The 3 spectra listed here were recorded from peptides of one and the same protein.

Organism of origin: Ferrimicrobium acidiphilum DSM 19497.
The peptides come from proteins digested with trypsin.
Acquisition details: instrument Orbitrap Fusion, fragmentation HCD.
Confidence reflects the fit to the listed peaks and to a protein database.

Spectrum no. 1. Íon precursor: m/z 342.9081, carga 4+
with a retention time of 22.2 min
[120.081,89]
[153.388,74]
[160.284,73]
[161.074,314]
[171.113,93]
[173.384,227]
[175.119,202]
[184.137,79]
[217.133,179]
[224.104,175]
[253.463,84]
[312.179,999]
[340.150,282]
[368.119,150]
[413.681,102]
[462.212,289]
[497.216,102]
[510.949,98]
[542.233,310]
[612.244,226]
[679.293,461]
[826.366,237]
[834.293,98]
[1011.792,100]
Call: IGMGSPFHDDHR
Certainty: 99%
Fragment matches: 120.081 imm. F, 171.113 b2, 175.119 y1, 312.179 y2, 340.150 y5++, 368.119 internal HDD, 413.681 y6++, 462.212 y7++, 497.216 y8-NH3++, 542.233 y4, 612.244 internal PFHDD, 679.293 y5, 826.366 y6

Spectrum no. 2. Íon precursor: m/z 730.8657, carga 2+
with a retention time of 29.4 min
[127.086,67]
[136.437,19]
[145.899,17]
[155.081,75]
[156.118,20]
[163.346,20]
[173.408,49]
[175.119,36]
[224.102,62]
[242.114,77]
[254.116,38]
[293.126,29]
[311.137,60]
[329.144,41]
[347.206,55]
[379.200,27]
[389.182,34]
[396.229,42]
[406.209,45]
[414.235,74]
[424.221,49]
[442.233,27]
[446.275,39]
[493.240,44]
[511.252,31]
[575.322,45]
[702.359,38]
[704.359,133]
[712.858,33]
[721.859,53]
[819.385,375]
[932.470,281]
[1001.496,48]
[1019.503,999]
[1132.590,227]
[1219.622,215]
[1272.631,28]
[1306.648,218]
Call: GPSSLSLDEEVATR
Certainty: 99%
Fragment matches: 127.086 a2, 155.081 b2, 175.119 y1, 224.102 b3-H2O, 242.114 b3, 311.137 b4-H2O, 329.144 b4, 347.206 y3, 414.235 a5, 424.221 b5-H2O, 442.233 b5, 446.275 y4, 511.252 b6-H2O, 575.322 y5, 702.359 y13++, 704.359 y6, 721.859 precursor-H2O++, 819.385 y7, 932.470 y8, 1001.496 y9-H2O, 1019.503 y9, 1132.590 y10, 1219.622 y11, 1306.648 y12

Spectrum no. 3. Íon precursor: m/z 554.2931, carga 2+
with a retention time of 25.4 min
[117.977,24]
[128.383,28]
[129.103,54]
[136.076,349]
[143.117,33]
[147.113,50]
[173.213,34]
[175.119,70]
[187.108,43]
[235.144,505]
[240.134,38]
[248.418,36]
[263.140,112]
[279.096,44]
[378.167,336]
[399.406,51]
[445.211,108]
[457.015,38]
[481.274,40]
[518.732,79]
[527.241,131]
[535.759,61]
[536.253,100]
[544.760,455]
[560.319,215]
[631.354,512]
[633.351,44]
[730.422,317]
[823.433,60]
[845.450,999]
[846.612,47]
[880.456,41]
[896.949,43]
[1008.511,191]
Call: VYDVASNALR
Certainty: 99%
Fragment matches: 136.076 imm. Y, 175.119 y1, 235.144 a2, 263.140 b2, 279.096 internal YD, 378.167 b3, 560.319 y5, 631.354 y6, 730.422 y7, 845.450 y8, 1008.511 y9

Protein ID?
Transketolase (tkt1, A0A0D8FXP6).

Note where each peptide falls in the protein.
VYDVASNALR (16-25), GPSSLSLDEEVATR (204-217), IGMGSPFHDDHR (260-271).

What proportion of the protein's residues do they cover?
Of the 661 residues in the protein, the peptides cover 36, or 5%.